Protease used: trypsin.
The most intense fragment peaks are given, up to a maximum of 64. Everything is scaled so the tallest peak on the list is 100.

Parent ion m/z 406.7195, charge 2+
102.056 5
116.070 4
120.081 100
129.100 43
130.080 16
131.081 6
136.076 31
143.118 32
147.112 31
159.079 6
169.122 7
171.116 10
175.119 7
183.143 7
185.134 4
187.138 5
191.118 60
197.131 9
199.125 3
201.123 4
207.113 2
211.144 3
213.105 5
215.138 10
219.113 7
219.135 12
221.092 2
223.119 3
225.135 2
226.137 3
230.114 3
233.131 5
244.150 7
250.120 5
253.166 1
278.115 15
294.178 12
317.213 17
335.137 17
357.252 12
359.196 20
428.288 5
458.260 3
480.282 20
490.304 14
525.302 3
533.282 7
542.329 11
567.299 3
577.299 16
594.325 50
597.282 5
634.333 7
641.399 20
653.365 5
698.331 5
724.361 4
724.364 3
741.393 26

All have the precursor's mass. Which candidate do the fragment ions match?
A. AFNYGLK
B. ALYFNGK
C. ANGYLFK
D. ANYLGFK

Answer: A

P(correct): 98%
Peak labels: 147.112 -> y1, 480.282 -> y4, 594.325 -> y5, 741.393 -> y6, 219.113 -> b2, 577.299 -> y5-NH3, 724.364 -> y6-NH3, 191.118 -> a2, 221.092 -> int. YG, 250.120 -> int. NY-CO, 278.115 -> int. NY, 335.137 -> int. NYG, 120.081 -> immonium F, 136.076 -> immonium Y